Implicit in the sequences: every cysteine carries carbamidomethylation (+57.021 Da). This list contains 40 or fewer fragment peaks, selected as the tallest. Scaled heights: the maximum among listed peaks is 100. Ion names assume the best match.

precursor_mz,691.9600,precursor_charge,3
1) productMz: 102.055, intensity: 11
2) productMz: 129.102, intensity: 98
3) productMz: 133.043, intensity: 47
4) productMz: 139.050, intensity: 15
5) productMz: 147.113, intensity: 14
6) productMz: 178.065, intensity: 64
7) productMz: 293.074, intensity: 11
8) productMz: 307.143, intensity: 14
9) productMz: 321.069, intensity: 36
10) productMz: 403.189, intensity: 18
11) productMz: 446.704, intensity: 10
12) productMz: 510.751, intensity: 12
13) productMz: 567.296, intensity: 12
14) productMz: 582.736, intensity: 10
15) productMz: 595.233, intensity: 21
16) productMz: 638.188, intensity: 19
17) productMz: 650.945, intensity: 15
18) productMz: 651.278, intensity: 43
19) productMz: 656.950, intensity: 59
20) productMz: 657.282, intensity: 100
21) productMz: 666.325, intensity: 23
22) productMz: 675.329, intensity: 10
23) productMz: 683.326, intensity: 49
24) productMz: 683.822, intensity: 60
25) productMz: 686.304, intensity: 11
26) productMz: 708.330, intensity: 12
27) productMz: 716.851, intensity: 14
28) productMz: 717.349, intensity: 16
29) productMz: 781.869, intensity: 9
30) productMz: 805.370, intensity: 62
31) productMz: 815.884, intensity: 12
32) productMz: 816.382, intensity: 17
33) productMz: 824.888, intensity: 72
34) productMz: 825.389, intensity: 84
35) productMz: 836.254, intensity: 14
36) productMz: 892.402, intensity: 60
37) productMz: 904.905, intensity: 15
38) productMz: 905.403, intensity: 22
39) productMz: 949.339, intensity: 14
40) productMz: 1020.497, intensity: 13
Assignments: 102.055 (Imm-E) | 129.102 (y1-H2O) | 133.043 (a1) | 147.113 (y1) | 293.074 (a2) | 307.143 (y2) | 321.069 (b2) | 595.233 (y4)
Call: CCTEMSELRSPKCQCK - 90%
Modifications: only the fixed ones | Chemical formula: C79H136N26O29S5 | Precursor error: +0.6 ppm | Share of listed intensity explained: 21% | Cleavages seen: 4 of 15 | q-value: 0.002 | Order not shown by the fragments: T3-K12, C13-Q14

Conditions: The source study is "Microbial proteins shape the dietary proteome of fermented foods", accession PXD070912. Experimental condition: material: tempeh; extract: SDS lysate, S-Trap tryptic peptides. Enzymatic digestion was performed using trypsin. The mass spectrometer used was Orbitrap Exploris 480, with HCD as the fragmentation method.